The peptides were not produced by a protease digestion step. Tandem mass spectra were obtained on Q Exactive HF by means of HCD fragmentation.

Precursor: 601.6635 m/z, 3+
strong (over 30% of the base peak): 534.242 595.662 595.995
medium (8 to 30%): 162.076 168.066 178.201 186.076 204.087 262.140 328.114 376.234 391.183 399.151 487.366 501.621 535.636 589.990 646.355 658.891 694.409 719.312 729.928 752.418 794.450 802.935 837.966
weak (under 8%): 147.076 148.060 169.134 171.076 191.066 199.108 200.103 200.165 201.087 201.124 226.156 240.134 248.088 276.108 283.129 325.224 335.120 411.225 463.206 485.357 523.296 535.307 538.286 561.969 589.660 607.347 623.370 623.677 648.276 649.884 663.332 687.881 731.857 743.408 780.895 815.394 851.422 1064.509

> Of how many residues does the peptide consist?
17 amino acid residues.

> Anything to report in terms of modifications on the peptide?
The answer is no.

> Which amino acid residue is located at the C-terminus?
Tyrosine, Y.

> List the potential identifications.
QSEAAAVRAPSKPVKTY, probability 99%

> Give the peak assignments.
- int EA, 201.087
- int KP, 226.156
- y(2)+, 283.129
- int KPV, 325.224
- b(3)-NH3+, 328.114
- b(4)-NH3+, 399.151
- y(3)+, 411.225
- parent-H2O+++, 595.662
- parent-NH3+++, 595.995
- y(5)+, 607.347
- y(11)++, 623.370
- y(12)-H2O++, 649.884
- y(12)++, 658.891
- b(14)-H2O++, 687.881
- y(13)++, 694.409
- y(14)++, 729.928
- b(15)-NH3++, 752.418
- y(15)++, 794.450
- y(16)++, 837.966